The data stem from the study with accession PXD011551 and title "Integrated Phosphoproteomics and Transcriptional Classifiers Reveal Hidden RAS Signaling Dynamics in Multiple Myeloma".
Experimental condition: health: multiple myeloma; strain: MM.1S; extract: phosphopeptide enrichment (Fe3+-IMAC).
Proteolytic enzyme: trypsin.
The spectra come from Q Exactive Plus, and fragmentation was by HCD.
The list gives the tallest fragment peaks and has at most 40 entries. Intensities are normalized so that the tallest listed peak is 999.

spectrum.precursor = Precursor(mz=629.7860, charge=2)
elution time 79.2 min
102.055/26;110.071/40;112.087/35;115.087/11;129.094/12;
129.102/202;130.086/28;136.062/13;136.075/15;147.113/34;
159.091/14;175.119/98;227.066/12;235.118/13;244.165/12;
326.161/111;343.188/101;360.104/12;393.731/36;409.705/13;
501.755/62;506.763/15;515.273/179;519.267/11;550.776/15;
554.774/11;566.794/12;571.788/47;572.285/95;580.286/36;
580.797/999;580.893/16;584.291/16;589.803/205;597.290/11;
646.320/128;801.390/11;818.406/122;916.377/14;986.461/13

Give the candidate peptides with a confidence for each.
WRPHS[+79.9663]PGWR (almost certain)

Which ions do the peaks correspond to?
580.797 = prec-H3PO4++; 515.273 = y4; 646.320 = b5-H3PO4; 818.406 = y7-H3PO4; 326.161 = b2-NH3; 343.188 = b2; 175.119 = y1; 110.071 = imm H; 112.087 = imm R-NH3; 584.291 = y5-H3PO4; 159.091 = imm W; 916.377 = y7; 986.461 = b8-H3PO4; 409.705 = y7-H3PO4++; 235.118 = int PH

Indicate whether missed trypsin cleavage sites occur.
Zero missed sites.

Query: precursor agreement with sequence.
Computed m/z 629.7851, giving +1.4 ppm error.